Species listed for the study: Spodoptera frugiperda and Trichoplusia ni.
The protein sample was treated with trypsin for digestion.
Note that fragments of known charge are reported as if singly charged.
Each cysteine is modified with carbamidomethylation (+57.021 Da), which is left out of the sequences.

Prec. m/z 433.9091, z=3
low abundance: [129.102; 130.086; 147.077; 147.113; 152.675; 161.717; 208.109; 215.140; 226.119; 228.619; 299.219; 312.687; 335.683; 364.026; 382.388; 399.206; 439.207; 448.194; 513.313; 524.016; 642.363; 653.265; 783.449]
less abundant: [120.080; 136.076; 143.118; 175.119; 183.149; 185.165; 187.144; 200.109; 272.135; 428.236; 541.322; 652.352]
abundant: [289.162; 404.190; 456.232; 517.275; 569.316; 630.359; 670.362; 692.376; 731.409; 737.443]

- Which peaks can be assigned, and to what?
  289.162 y2; 517.275 y4; 456.232 b4; 404.190 y3; 630.359 y5; 731.409 y6; 670.362 b6; 569.316 b5; 652.352 b6-H2O; 175.119 y1; 541.322 a5; 200.109 b3 2+; 187.144 internal LT-CO; 272.135 y2-NH3; 428.236 prec-NH3 3+; 215.140 internal LT; 399.206 b3; 783.449 b7; 228.619 b4 2+; 335.683 b6 2+; 439.207 b4-NH3

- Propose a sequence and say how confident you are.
  RNQGLTLLDNR [almost certain]

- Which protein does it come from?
  Protein LTV1 homolog (LOC118277635, A0A9R0DS61, Spodoptera frugiperda), residues 257 to 267; the same sequence is also encoded elsewhere (other genes: 3).

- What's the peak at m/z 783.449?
  The peak at m/z 783.449 is the ion b7, which here means the first 7 residues (RNQGLTL), charge 1+.

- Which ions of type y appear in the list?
  y1, y2, y3, y4, y5 and y6.